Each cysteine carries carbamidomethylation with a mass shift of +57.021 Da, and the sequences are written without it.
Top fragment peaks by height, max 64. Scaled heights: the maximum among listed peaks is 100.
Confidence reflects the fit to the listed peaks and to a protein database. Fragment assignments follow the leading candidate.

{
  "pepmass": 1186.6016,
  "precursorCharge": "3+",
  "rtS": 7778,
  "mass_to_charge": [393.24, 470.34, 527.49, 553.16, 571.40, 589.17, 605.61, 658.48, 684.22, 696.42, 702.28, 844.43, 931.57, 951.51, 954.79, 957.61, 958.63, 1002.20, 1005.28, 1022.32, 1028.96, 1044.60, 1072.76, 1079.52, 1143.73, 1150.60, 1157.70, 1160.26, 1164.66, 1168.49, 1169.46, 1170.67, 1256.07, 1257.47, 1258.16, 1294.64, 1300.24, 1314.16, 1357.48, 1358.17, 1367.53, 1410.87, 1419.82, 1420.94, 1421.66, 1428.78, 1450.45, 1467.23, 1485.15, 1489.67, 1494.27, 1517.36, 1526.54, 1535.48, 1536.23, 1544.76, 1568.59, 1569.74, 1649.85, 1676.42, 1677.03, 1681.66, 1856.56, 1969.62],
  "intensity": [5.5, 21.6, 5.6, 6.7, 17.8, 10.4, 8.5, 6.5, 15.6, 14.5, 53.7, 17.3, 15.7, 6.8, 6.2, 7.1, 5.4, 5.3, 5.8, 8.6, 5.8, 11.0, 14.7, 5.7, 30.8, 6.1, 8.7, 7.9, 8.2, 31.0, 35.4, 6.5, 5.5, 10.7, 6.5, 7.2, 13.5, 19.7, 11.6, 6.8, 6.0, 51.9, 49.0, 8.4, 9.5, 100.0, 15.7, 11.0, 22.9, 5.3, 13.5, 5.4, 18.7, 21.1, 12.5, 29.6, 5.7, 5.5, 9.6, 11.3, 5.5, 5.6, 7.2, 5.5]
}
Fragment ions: 470.34 = y4+, 571.40 = y5+ +T, 658.48 = y6+ +S, 844.43 = y8+ +GE, 931.57 = y9+ +S, 1044.60 = y10+ +L, 1489.67 = y14+, 1300.24 = y25++, 1428.78 = y27++ +PC, 589.17 = b6+, 702.28 = b7+ +I, 1526.54 = b14+, 1257.47 = b24++, 1314.16 = b25++ +L, 1450.45 = b28++ +SGE, 1494.27 = b29++ +S, 1544.76 = b30++ +T, 1649.85 = b32++ +PL, 1157.70 = y11-H2O+, 1419.82 = y27-H2O++, 684.22 = b7-H2O+, 1169.46 = b11-H2O+, 1357.48 = b26++ or y13-H2O+, 1485.15 = y28++ or b29-H2O++, 1536.23 = b30-H2O++ or b30-NH3++
Candidates:
1. TAEESAIPCDLILLDGSAIVNEAMLSGESTPLLK	fairly high, 90%
Formula: C153H257N37O55S2
Calculated monoisotopic mass: 3556.7892 Da
Precursor mass error: -1.8 ppm
Matched intensity: 58%
Bonds covered: 12 of 33
Taxon: Saccharomyces cerevisiae

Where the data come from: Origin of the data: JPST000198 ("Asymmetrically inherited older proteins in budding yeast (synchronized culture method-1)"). The sample was prepared from Saccharomyces cerevisiae. The peptides come from proteins digested with trypsin. MS/MS acquired on LTQ Orbitrap. Fragments were measured at unit resolution, so match them within 0.5 m/z.